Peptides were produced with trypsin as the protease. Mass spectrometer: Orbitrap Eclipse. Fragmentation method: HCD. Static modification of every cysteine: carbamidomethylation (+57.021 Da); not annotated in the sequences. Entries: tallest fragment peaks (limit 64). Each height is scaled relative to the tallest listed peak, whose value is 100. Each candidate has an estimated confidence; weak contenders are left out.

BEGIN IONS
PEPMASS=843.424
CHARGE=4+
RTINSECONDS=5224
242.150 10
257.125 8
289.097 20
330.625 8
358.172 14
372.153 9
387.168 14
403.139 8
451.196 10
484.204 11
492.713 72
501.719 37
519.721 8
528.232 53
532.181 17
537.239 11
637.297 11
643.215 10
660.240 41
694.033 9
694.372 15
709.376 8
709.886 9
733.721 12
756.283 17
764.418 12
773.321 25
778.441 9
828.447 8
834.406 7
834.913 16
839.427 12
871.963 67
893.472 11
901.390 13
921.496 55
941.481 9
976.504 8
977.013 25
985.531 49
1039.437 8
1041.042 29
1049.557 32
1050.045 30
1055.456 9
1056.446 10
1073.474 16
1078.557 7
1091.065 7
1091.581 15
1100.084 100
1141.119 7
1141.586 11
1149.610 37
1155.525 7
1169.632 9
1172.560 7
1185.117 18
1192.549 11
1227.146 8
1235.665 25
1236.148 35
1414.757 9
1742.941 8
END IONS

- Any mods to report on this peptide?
  Modifications to report: none.

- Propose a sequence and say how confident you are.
  CQNEQLQTAVTQQVSQIQQHKDQYNLLK, 0.99

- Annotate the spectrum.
  778.441 y6
893.472 y7
1414.757 y11
764.418 y12^2
828.447 y13^2
1742.941 y14
871.963 y14^2
921.496 y15^2
985.531 y16^2
1049.557 y17^2
1100.084 y18^2
733.721 y18^3
1149.610 y19^2
1185.117 y20^2
1235.665 y21^2
289.097 b2
403.139 b3
532.181 b4
660.240 b5
773.321 b6
901.390 b7
1073.474 b9
1141.586 y9-NH3
976.504 y16-H2O^2
977.013 y16-NH3^2
1041.042 y17-NH3^2
1091.065 y18-H2O^2
1091.581 y18-NH3^2
1141.119 y19-NH3^2
1227.146 y21-NH3^2
643.215 b5-NH3
1055.456 b9-H2O
1056.446 b9-NH3
1155.525 b10-NH3
242.150 int QL
257.125 int QQ
358.172 int TQQ
372.153 int QNE

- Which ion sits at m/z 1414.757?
  Identity of m/z 1414.757: y11 - the last 11 residues (QQHKDQYNLLK), charge 1+.

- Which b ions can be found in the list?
  b2, b3, b4, b5, b6, b7 and b9.

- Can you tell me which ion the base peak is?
  mz=1100.084; ion=y18^2; description=the last 18 residues (TQQVSQIQQHKDQYNLLK), charge 2+

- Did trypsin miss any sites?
  Total missed: 1 (after K21).